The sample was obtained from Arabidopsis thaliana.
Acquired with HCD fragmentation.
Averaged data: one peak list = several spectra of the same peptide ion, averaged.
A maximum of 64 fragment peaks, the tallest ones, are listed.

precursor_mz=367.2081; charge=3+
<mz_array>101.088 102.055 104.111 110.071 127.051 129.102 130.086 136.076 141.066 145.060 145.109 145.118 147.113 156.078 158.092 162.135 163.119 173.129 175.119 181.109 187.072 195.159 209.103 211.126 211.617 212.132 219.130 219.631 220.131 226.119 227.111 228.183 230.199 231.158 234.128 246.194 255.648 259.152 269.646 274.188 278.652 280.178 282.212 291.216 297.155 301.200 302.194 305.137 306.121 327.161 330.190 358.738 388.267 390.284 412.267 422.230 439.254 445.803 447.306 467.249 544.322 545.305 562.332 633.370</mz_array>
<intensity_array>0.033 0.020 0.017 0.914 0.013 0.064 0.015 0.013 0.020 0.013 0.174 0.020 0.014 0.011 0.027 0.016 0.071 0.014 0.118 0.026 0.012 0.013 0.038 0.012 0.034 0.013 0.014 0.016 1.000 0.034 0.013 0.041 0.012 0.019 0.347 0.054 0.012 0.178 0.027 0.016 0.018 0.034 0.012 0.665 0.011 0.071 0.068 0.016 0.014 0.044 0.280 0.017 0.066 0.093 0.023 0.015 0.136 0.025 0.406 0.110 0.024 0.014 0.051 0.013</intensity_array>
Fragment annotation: y1+ +K(itraq4) 291.216 | y2+ +V 390.284 | y3+ +G 447.306 | y4+ +N(deam) 562.332 | y5+ +A 633.370 | b1+ +(itraq4)-N 259.152 | b2+ +A 330.190 | b3+ +H 467.249 | b3++ 234.128 | b4++ +A 269.646 | b5++ +N(deam) 327.161 | y1-NH3+ 274.188 | y4-H2O+ 544.322 | y4-NH3+ 545.305 | a1+ 231.158 | a2+ 302.194 | a3+ 439.254 | internal-AH-CO 181.109 | internal-AN(deam) 187.072 | internal-AH 209.103 | imm(H) 110.071 | whole tag 145.109
Call: (itraq4)-NAHAN(deam)GVK(itraq4)
Match confidence: high, 99%
PTMs: an iTRAQ 4-plex tag on the N-terminus, deamidation on N5 and an iTRAQ 4-plex tag on K8 | Elemental formula: C41[13C]6H78N14[15N]2O14 | Cleavages seen: 7 of 7